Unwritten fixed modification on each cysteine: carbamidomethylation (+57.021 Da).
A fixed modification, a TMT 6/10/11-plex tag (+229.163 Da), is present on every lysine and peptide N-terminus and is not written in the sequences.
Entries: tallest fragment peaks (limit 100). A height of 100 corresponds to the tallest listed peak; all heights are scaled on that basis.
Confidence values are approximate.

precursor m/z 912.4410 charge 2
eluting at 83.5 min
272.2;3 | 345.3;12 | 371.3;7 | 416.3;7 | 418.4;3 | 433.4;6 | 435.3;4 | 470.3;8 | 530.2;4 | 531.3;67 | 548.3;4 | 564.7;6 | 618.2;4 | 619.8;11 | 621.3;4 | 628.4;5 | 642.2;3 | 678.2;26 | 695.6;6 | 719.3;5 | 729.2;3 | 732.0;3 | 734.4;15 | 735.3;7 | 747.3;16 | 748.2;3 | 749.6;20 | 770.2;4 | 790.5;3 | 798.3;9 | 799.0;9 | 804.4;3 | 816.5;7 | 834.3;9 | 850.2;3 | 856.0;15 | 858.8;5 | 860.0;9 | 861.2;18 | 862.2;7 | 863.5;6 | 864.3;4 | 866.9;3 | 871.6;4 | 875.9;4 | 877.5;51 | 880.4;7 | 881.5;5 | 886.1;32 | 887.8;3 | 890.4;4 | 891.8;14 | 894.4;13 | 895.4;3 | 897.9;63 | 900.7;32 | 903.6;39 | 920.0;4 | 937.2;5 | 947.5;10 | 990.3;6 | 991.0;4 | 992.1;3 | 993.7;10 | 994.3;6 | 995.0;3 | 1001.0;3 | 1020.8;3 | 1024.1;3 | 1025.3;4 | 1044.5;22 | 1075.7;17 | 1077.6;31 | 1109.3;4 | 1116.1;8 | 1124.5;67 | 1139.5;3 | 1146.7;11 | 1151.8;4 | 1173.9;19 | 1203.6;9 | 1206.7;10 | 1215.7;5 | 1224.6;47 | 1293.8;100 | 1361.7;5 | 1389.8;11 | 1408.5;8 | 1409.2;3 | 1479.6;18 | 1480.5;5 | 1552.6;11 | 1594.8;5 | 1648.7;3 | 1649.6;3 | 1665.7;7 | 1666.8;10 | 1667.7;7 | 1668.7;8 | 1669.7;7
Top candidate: DADSESLQAGWYPR
Reliability: very strong
Mods: only the fixed ones
Elemental formula: C77[13C]4H119N20[15N]O27
Monoisotopic mass: 1822.8689 Da
Error: -0.8 ppm
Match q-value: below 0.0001
Protein match: 8-oxo-dGDP phosphatase NUDT18 (Nudt18, Q3U2V3)
Protein positions: 134-147
Protein's organism: Mus musculus
Measured neutral mass: 1822.867 Da
Residues the ladder does not order: P13-R14
Peak identities:
y11 1293.8
b3 531.3
y7 877.5
p-H2O^2+ 903.6
y9 1077.6
y5 678.2
y6 749.6
y13 1479.6
b8 1075.7
b5 747.3
b1 345.3
b11 1389.8
b9 1146.7
b12 1552.6
b7 947.5
y10 1206.7
b10 1203.6
b6 834.3
b6-H2O 816.5
b2 416.3
y13 M+1 1480.5
a11 1361.7
a5 719.3
y3 435.3
b4 618.2
y4 621.3
y2 272.2
y3-NH3 418.4
b5 M+1 748.2

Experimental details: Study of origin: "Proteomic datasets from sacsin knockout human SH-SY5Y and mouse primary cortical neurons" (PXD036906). The sample was sourced from Mus musculus. Protease used: trypsin. Acquired with CID fragmentation. MS2 resolution: low (0.5 m/z tolerance).